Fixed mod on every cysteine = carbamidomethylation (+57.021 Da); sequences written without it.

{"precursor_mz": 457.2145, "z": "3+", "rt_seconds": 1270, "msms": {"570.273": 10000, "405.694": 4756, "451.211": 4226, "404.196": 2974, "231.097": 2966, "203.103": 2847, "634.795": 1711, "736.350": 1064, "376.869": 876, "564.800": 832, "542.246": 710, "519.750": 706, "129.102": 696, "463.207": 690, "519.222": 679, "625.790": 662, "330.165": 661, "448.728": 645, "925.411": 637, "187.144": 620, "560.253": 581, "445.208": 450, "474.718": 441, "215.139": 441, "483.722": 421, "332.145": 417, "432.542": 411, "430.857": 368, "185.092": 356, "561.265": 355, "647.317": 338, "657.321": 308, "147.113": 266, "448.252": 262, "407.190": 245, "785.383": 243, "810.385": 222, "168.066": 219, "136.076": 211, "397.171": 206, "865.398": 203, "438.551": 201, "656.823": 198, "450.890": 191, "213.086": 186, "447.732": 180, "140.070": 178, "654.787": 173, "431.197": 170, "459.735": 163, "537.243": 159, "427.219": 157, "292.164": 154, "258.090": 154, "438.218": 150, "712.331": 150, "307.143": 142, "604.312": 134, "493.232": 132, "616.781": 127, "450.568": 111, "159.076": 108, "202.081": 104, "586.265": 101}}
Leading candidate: TETIDYKDPCK (secure)
Share of listed intensity explained: 82%; Order not shown by the fragments: none
Peak labels:
570.273 y9++
405.694 y6++
451.211 precursor-H2O+++
404.196 y3
231.097 b2
203.103 a2
634.795 y10++
542.246 b5-H2O
519.750 y8++
129.102 y1-H2O
463.207 y7++
519.222 y4
625.790 y10-H2O++
330.165 internal TID
925.411 y7
187.144 internal TI-CO
560.253 b5
474.718 b8-H2O++
215.139 internal TI
483.722 b8++
332.145 b3
561.265 y9-H2O++
647.317 y5
147.113 y1
407.190 internal DYK
810.385 y6
136.076 immonium Y
213.086 b2-H2O
427.219 b4-H2O
292.164 internal YK
258.090 internal PC
307.143 y2
493.232 internal TIDY

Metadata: Sample conditions: run type: standard. Fragmentation mode: HCD. Sample: chemically synthesised peptides.